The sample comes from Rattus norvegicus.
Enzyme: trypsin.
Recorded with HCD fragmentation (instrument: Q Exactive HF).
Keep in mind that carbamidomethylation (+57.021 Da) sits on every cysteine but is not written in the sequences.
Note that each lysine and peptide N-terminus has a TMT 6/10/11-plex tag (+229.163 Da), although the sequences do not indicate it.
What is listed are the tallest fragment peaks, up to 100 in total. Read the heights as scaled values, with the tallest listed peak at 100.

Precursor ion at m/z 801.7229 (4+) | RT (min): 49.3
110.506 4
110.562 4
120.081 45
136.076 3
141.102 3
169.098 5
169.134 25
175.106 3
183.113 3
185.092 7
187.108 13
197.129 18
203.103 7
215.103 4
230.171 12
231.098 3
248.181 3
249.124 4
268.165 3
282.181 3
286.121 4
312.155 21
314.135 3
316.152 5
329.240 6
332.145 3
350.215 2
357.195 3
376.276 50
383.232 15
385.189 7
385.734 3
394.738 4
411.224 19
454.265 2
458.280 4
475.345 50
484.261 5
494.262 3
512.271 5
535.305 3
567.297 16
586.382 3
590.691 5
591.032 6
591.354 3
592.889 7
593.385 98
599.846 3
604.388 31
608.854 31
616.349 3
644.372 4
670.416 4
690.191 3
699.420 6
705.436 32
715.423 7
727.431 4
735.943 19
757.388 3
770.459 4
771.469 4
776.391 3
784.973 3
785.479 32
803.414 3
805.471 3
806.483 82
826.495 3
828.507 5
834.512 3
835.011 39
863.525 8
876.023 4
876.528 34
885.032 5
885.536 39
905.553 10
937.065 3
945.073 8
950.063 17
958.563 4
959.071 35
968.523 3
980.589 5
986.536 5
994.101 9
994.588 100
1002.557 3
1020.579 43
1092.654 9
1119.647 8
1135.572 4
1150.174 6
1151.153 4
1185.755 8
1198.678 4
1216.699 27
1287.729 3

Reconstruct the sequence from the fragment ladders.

For precursor m/z 801.7229 and charge 4+: neutral mass 3202.862 Da.

y series, reading in from the C-terminus, initial value water plus a proton (19.018):
y1 376.276: +357.258 = K(+229.16)
y2 475.345: +99.069 = V
y3 604.388: +129.043 = E
y4 705.436: +101.048 = T
y5 806.483: +101.047 = T
y6 905.553: +99.070 = V
y7 1020.579: +115.026 = a mass that would fit D
y8 1119.647: +99.068 = V
y9 1216.699: +97.052 = P
y10 1287.729: +71.030 = A
Step from the last y ion to MH+: 1916.14 = a gap that this step does not resolve

For the b series, read from the N-terminus and start from a proton (1.007):
b1 329.240: +328.233 = V with the terminal +229.16
b2 458.280: +129.040 = E
b4 616.349: +158.069 = a gap (could be A + S, or G + T, in either order)
b5 715.423: +99.074 = V
b6 828.507: +113.084 = L/I
b7 1185.755: +357.248 = K(+229.16)

b 1185.755 plus y 1287.729 differs from the neutral mass plus two protons by 731.39 = a gap that this step does not resolve

Combined: VE{158.069}VLK{731.39}APV{115.026}VTTEVK. These steps give only the mass of each gap. L stands for leucine or isoleucine, which have the same mass.

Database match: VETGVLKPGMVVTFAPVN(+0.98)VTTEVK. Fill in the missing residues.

Gap 158.069 -> TG (158.069)
Gap 731.39 -> PGMVVTF (731.368)
Gap 115.026 -> N(+0.98) (115.027)
Whole peptide: calculated 3202.850 Da, measured 3202.862.

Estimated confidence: 99%
Peak assignments: 120.081 is F immonium, 141.102 is int AP-28, 169.098 is int AP, 169.134 is int PV-28, 175.106 is int TT-28, 185.092 is int TT-18, 187.108 is int VN(+0.98)-28, 197.129 is int PV, 203.103 is int TT, 215.103 is int VN(+0.98), 230.171 is whole tag, 231.098 is int ET, 249.124 is int TF, 268.165 is int APV, 286.121 is int PGM, 312.155 is int PVN(+0.98), 314.135 is int TTE-18, 316.152 is int N(+0.98)VT, 329.240 is b(1), 332.145 is int TTE, 376.276 is y(1), 385.189 is int PGMV, 394.738 is y(5)-18(2+), 411.224 is int PVN(+0.98)V, 458.280 is b(2), 475.345 is y(2), 484.261 is int PGMVV, 512.271 is int PVN(+0.98)VT, 586.382 is y(3)-18, 593.385 is b(7)(2+), 599.846 is y(9)-18(2+), 604.388 is y(3), 608.854 is y(9)(2+), 616.349 is b(4), 644.372 is y(10)(2+), 670.416 is b(9)(2+), 705.436 is y(4), 715.423 is b(5), 727.431 is b(10)-17(2+), 735.943 is b(10)(2+), 785.479 is b(11)(2+), 806.483 is y(5), 826.495 is b(12)-17(2+), 828.507 is b(6), 835.011 is b(12)(2+), 876.528 is b(13)-18(2+), 885.536 is b(13)(2+), 905.553 is y(6), 950.063 is b(14)-18(2+), 959.071 is b(14)(2+), 994.588 is b(15)(2+), 1020.579 is y(7), 1092.654 is b(17)(2+), 1119.647 is y(8), 1185.755 is b(7), 1216.699 is y(9), 1287.729 is y(10)